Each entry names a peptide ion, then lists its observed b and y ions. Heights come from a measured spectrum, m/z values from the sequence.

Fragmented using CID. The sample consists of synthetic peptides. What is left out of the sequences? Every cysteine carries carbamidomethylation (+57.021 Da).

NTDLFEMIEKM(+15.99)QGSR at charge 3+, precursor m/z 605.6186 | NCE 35
175.119(1) = y1
216.098(6) = b2
224.119(1) = y4++
262.151(1) = y2
297.637(1) = y5++
319.172(2) = y3
331.125(3) = b3
361.684(3) = y6++
426.206(5) = y7++
444.209(4) = b4
447.231(2) = y4
482.748(4) = y8++
548.268(11) = y9++
591.277(4) = b5
594.266(25) = y5
611.295(1) = b10++
612.789(7) = y10++
684.812(2) = b11++
686.323(32) = y11++
720.320(2) = b6
722.361(1) = y6
742.865(100) = y12++
748.842(1) = b12++
777.352(1) = b13++
800.379(77) = y13++
850.903(7) = y14++
851.360(7) = b7
851.404(7) = y7
964.444(1) = b8
964.488(1) = y8
1093.487(1) = b9
1095.529(1) = y9
1221.582(1) = b10

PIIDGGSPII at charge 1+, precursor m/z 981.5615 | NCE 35
324.228(5) = b3
342.239(11) = y3
429.271(5) = y4
439.255(34) = b4
486.292(1) = y5
496.277(4) = b5
543.314(8) = y6
553.298(6) = b6
640.330(87) = b7
658.341(9) = y7
737.383(20) = b8
771.425(13) = y8
850.467(100) = b9

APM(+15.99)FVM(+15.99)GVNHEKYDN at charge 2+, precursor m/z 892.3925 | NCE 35
316.133(1) = b3
411.151(3) = y3
463.201(4) = b4
539.246(7) = y4
562.269(6) = b5
611.761(1) = y10++
623.273(3) = b11++
661.296(1) = y11++
668.289(6) = y5
687.321(16) = b12++
709.305(6) = b6
734.830(3) = y12++
766.326(3) = b7
768.852(24) = b13++
805.348(7) = y6
808.348(12) = y13++
826.366(100) = b14++
856.874(7) = y14++
865.395(11) = b8
919.390(9) = y7
979.438(4) = b9
1018.459(1) = y8
1075.480(11) = y9
1116.496(5) = b10
1222.516(10) = y10
1245.539(9) = b11
1321.584(3) = y11
1373.634(6) = b12
1468.653(4) = y12
1536.697(1) = b13
1615.688(1) = y13
1651.724(1) = b14

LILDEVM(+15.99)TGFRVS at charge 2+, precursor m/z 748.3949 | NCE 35
227.175(3) = b2
340.259(3) = b3
361.219(16) = y3
407.200(1) = y7++
455.286(4) = b4
508.288(10) = y4
521.255(1) = y9++
565.309(15) = y5
578.769(1) = y10++
584.329(5) = b5
635.311(24) = y11++
646.339(100) = b11++
666.357(21) = y6
683.397(10) = b6
691.853(2) = y12++
695.874(59) = b12++
813.392(21) = y7
830.433(10) = b7
912.461(13) = y8
931.480(7) = b8
988.502(6) = b9
1041.503(8) = y9
1135.570(14) = b10
1156.530(16) = y10
1269.614(16) = y11
1291.672(7) = b11
1382.698(1) = y12
1390.740(1) = b12

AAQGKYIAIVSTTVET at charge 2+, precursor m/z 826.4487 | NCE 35
249.108(1) = y2
328.162(1) = b4
348.177(2) = y3
402.224(1) = b8++
449.224(3) = y4
456.257(3) = b5
508.300(4) = b10++
550.272(3) = y5
551.816(4) = b11++
602.340(2) = b12++
619.320(21) = b6
637.304(39) = y6
652.864(2) = b13++
691.382(2) = y13++
702.398(9) = b14++
732.404(24) = b7
736.372(37) = y7
755.412(9) = y14++
766.920(56) = b15++
803.441(22) = b8
849.456(8) = y8
916.525(67) = b9
920.494(14) = y9
1015.594(100) = b10
1033.578(2) = y10
1102.625(6) = b11
1196.641(2) = y11
1203.673(7) = b12
1304.721(4) = b13
1324.736(1) = y12
1381.757(1) = y13
1403.789(6) = b14
1532.832(1) = b15